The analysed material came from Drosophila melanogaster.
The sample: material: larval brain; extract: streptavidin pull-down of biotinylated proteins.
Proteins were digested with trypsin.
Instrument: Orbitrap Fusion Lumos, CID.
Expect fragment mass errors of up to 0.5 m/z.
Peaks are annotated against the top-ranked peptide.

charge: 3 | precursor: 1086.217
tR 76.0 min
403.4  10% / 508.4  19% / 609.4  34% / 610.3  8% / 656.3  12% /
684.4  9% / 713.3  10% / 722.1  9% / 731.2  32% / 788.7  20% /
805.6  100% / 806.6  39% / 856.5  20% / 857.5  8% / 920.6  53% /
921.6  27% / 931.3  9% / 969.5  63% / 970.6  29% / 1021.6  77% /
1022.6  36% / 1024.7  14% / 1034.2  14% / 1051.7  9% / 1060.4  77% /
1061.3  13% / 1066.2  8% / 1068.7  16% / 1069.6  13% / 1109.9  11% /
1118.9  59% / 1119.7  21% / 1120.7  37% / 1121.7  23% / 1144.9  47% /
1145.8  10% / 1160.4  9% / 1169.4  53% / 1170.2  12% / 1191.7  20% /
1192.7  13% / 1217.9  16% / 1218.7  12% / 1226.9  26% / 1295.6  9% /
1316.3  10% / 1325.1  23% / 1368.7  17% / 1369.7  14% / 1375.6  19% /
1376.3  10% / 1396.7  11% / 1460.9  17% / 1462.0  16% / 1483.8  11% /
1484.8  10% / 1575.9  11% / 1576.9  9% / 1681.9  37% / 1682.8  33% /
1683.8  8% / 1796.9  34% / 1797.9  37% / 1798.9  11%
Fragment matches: 508.4 -> y2, 609.4 -> y3, 805.6 -> y5, 403.4 -> y5(2+), 920.6 -> y6, 1021.6 -> y7, 1120.7 -> y8, 1191.7 -> y9, 1460.9 -> y12, 731.2 -> y12(2+), 1575.9 -> y13, 788.7 -> y13(2+), 931.3 -> y16(2+), 1144.9 -> y20(2+), 684.4 -> b3, 856.5 -> b5, 969.5 -> b6, 1295.6 -> b9, 1396.7 -> b10, 1681.9 -> b13, 1796.9 -> b14, 1118.9 -> b19(2+), 1169.4 -> b20(2+), 1226.9 -> b21(2+), 1325.1 -> b23(2+), 1375.6 -> b24(2+), 1024.7 -> b17-18(2+), 1060.4 -> b18-18(2+), 1160.4 -> b20-18(2+), 656.3 -> a3, 1368.7 -> y24(2+) or a10, 610.3 -> y3 isotope, 806.6 -> y5 isotope, 857.5 -> b5 isotope, 921.6 -> y6 isotope, 970.6 -> b6 isotope, 1022.6 -> y7 isotope, 1121.7 -> y8 isotope, 1192.7 -> y9 isotope, 1462.0 -> y12 isotope, 1576.9 -> y13 isotope, 1682.8 -> b13 isotope, 1797.9 -> b14 isotope
Match: [+304.2071]-SEYGDIDPNTGDIDPATAVTDPVTGK[+304.2071]
Est. probability: 99%
Other contenders: none found
Modifications: a TMTpro tag on the N-terminus and a TMTpro tag on K26; Chemical formula: C128[13C]14H224N30[15N]4O52; Calculated mass: 3255.6280 Da; Backbone bonds with an ion: 14 of 25; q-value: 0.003; Protein: Protein 4.1 homolog (cora, Q9V8R9); Residues: 1324-1349; Neutral mass: 3255.629 Da